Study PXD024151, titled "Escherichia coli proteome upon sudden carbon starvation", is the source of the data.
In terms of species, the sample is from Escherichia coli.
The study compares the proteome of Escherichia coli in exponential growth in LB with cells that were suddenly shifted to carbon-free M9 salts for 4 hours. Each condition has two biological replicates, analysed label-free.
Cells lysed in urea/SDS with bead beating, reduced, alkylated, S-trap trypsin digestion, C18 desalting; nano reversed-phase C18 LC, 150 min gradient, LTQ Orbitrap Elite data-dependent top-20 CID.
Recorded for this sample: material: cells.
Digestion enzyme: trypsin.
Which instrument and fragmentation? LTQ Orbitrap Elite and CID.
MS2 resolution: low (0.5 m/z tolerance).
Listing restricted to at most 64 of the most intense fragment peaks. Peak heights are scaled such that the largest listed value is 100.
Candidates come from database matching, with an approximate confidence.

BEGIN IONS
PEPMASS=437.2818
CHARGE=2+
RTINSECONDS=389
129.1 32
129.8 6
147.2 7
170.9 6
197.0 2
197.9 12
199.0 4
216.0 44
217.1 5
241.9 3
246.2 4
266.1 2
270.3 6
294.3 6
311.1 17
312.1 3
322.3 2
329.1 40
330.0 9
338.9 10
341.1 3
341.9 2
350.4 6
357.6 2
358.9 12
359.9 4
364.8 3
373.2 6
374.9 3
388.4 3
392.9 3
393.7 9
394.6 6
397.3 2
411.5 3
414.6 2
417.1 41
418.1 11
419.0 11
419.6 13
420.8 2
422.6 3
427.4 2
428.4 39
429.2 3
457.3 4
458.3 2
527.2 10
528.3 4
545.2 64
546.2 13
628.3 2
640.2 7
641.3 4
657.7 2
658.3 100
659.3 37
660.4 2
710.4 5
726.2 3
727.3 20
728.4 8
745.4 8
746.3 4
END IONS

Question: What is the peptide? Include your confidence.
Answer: SKIKGNVK (confidence 99%)

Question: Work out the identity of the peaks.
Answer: 129.1 y1-H2O+; 197.9 b2-H2O+; 216.0 b2+; 246.2 y2+; 311.1 b3-H2O+; 329.1 b3+; 393.7 y7++; 417.1 y4+; 418.1 y4+ M+1; 428.4 parent-H2O++; 457.3 b4+; 527.2 y5-H2O+; 545.2 y5+; 546.2 y5+ M+1; 628.3 b6+; 658.3 y6+; 659.3 y6+ M+1; 710.4 b7-NH3+; 727.3 b7+; 728.4 b7+ M+1

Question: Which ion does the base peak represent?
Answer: m/z 658.3, ion y6+, the last 6 residues (IKGNVK), charge 1+.

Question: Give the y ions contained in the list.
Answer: y2, y4, y5, y6 and y7.